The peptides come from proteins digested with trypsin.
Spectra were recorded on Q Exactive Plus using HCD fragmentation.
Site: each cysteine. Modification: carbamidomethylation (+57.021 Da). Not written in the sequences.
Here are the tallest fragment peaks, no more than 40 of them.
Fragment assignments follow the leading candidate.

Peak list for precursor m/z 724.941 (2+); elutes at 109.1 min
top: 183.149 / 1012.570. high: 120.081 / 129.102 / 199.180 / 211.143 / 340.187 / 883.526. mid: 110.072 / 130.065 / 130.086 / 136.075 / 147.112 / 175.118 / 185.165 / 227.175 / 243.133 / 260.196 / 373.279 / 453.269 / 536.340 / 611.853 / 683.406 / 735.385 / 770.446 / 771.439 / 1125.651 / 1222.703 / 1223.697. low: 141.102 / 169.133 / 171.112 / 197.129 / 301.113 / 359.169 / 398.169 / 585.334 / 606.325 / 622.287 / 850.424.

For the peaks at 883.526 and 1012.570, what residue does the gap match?
Gap of 129.044 observed, consistent with residue mass 129.043 for glutamate (E).

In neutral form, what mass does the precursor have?
Evaluating 2 × (m/z − 1.00728) gives 1447.867 Da.

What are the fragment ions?
120.081 = F immonium; 129.102 = y1-H2O; 130.086 = y1-NH3; 136.075 = Y immonium; 147.112 = y1; 183.149 = internal-LP-CO; 199.180 = a2; 211.143 = internal-LP; 227.175 = b2; 243.133 = internal-LE; 260.196 = y2; 340.187 = internal-PLE; 373.279 = y3; 398.169 = internal-SFY; 453.269 = internal-LPLE; 536.340 = y4; 611.853 = y10²⁺; 683.406 = y5; 770.446 = y6; 883.526 = y7; 1012.570 = y8; 1125.651 = y9; 1222.703 = y10; 1223.697 = y10 M+1

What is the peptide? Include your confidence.
LLPLELSFYLLK (99%)